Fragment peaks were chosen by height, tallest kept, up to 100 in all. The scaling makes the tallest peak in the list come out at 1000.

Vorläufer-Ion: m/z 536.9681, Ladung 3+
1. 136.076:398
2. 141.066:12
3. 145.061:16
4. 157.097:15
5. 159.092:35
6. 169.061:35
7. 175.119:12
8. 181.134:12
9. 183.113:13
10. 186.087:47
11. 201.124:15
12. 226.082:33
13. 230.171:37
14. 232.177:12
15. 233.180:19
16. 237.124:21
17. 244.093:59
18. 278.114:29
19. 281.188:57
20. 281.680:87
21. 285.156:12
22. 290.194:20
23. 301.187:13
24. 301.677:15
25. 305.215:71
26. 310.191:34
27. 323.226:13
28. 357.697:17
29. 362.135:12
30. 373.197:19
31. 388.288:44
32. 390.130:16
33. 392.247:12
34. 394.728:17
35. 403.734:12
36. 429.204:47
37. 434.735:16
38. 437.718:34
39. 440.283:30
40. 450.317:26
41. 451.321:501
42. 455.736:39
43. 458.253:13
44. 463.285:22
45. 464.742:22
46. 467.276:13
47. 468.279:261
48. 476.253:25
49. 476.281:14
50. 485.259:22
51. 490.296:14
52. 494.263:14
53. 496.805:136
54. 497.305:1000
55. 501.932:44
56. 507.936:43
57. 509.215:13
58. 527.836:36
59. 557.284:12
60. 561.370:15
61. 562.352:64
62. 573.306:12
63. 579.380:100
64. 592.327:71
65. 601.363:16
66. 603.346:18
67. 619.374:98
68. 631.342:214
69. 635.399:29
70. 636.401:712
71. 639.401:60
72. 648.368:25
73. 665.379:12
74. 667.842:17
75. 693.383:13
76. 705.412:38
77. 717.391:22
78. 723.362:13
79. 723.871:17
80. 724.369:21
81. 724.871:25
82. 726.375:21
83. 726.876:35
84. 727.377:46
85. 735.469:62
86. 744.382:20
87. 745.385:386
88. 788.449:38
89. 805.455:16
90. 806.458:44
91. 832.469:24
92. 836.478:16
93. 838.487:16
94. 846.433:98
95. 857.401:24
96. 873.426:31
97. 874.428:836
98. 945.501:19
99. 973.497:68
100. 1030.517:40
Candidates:
  (tmtpro)-YYNEVGQK(tmtpro) [99%]
Monoisotopic mass: 1607.8805 Da
Error: +1.3 ppm
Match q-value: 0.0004
Protein: Ferrochelatase, mitochondrial (Fech, P22315)
Residues whose order the peaks leave open: none
Interpreted peaks: 451.321 [y_1]; 579.380 [y_2]; 290.194 [y_2++]; 636.401 [y_3]; 735.469 [y_4]; 468.279 [b_1]; 631.342 [b_2]; 745.385 [b_3]; 874.428 [b_4]; 973.497 [b_5]; 1030.517 [b_6]; 561.370 [y_2-H2O]; 562.352 [y_2-NH3]; 281.680 [y_2-NH3++]; 619.374 [y_3-NH3]; 310.191 [y_3-NH3++]; 727.377 [b_3-H2O]; 857.401 [b_4-NH3]; 440.283 [a_1]; 603.346 [a_2]; 717.391 [a_3]; 846.433 [a_4]; 945.501 [a_5]; 157.097 [internal-VG]; 186.087 [internal-GQ]; 226.082 [internal-NE-H2O]; 244.093 [internal-NE]; 278.114 [internal-YN]; 285.156 [internal-VGQ]; 136.076 [imm(Y)]; 305.215 [cleaved tag]

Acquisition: The biological material was derived from Mus musculus. Sample details: extract: streptavidin-enriched biotinylated proteins; fraction: fraction 6. Protein digestion was performed with trypsin. Fragmentation mode: HCD.